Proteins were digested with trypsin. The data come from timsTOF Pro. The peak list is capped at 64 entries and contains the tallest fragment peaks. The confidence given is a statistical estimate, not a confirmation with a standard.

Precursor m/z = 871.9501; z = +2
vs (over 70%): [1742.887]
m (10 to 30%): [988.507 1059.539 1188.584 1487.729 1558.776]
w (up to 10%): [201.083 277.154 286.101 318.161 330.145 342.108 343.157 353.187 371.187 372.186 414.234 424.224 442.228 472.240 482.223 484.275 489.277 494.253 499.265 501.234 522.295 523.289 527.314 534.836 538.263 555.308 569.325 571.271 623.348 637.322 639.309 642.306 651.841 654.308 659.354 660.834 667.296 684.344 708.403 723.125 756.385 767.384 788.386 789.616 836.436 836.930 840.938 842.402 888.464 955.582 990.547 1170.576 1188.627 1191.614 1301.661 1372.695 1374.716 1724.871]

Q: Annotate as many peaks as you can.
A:
mz,ion
522.295,y4
659.354,y5 +H
788.386,y6 +E
988.507,y8 +TV
1059.539,y9 +A
1188.584,y10 +E
1301.661,y11 +L
1372.695,y12 +A
1487.729,y13 +D
1558.776,y14 +A
836.436,y15^2+ +L
371.187,b4
442.228,b5 +A
555.308,b6 +L
684.344,b7 +E
660.834,b13^2+
1170.576,y10-H2O
353.187,b4-H2O
424.224,b5-H2O
651.841,b13-H2O^2+
414.234,a5
527.314,a6
1742.887,precursor

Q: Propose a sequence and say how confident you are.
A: ALADALEATVEHVFEK
How sure: 0.99